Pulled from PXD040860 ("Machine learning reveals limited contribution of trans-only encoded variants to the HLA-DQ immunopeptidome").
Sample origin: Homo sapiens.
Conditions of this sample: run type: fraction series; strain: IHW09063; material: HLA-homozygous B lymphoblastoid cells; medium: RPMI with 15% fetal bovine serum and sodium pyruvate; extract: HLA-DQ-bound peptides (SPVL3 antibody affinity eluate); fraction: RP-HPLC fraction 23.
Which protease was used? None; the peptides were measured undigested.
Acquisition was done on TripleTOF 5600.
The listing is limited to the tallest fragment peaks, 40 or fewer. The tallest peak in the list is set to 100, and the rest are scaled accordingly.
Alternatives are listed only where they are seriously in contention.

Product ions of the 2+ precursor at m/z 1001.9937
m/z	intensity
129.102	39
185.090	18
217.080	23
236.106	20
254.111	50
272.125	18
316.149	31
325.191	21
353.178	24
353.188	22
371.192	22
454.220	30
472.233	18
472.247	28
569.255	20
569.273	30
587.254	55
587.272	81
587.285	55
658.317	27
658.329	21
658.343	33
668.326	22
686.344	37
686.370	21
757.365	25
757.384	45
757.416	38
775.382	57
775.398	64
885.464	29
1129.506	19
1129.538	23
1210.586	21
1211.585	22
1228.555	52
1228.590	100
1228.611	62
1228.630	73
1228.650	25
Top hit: DDLKWVEENVPSSVTDVA (90%)
Modified residues: none
Molecular formula: C87H135N21O33
Calculated monoisotopic mass: 2001.9531 Da
Precursor error: +9.8 ppm
Backbone bonds with an ion: 5 of 17
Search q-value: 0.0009
Order taken from the database: D1-K4, E7-N9, P11-A18
Assigned peaks:
129.102	39	unknown
185.090	18	unknown
217.080	23	unknown
236.106	20	unknown
254.111	50	PSS-18 internal
272.125	18	PSS internal
316.149	31	a3
325.191	21	unknown
353.178	24	unknown
353.188	22	unknown
371.192	22	VPSS internal
454.220	30	b4-18
472.233	18	PSSVT internal
472.247	28	b4
569.255	20	unknown
569.273	30	unknown
587.254	55	unknown
587.272	81	PSSVTD internal
587.285	55	unknown
658.317	27	b5
658.329	21	unknown
658.343	33	unknown
668.326	22	unknown
686.344	37	unknown
686.370	21	unknown
757.365	25	y8-18
757.384	45	b6
757.416	38	unknown
775.382	57	y8
775.398	64	unknown
885.464	29	unknown
1129.506	19	b9
1129.538	23	unknown
1210.586	21	b10-18
1211.585	22	b10-17
1228.555	52	y12-18
1228.590	100	b10
1228.611	62	unknown
1228.630	73	unknown
1228.650	25	unknown